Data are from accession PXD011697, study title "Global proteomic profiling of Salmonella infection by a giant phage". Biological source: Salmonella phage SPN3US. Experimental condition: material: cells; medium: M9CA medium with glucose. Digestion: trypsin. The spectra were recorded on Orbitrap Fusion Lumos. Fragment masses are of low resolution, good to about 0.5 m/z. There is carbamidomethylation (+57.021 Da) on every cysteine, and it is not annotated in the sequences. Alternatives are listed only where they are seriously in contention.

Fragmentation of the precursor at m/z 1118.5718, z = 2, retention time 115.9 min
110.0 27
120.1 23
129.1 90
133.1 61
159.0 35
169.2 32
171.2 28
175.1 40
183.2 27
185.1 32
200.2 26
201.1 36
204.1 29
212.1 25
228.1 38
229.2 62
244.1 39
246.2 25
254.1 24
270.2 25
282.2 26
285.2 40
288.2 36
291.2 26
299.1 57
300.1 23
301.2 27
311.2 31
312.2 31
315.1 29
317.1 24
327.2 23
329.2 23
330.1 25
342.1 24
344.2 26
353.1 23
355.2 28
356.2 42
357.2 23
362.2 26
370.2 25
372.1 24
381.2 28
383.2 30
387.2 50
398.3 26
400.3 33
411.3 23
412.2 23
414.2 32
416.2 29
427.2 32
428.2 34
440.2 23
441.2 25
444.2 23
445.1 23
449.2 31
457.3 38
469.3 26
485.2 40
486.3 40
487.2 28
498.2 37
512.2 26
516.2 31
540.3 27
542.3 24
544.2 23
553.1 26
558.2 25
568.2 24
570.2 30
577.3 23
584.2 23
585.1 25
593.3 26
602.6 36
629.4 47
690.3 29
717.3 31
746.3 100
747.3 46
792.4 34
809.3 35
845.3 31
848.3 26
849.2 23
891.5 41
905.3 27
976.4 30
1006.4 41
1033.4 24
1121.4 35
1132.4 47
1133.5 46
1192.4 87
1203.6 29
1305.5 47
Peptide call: LDLDTASSQLADDVYE(+14.02)VVLR
Estimated confidence: probable
Other candidates: none found
PTMs: methylation on E16 | Theoretical neutral mass: 2235.1271 Da | Precursor mass error: +0.9 ppm | Explained intensity: 25% | Backbone bonds with an ion: 15 of 19 | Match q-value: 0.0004 | Measured neutral mass: 2235.129 Da
Fragment assignments: 175.1 (y(1)), 201.1 (a(2)), 229.2 (b(2)), 270.2 (y(2)-18), 288.2 (y(2)), 342.1 (b(3)), 370.2 (y(3)-17), 387.2 (y(3)), 457.3 (b(4)), 469.3 (y(4)-17), 486.3 (y(4)), 540.3 (b(5)-18), 558.2 (b(5)), 629.4 (y(5) or b(6)), 717.3 (y(12)(2+)), 792.4 (y(6)), 891.5 (y(7)), 1006.4 (y(8)), 1121.4 (y(9)), 1192.4 (y(10)), 1305.5 (y(11))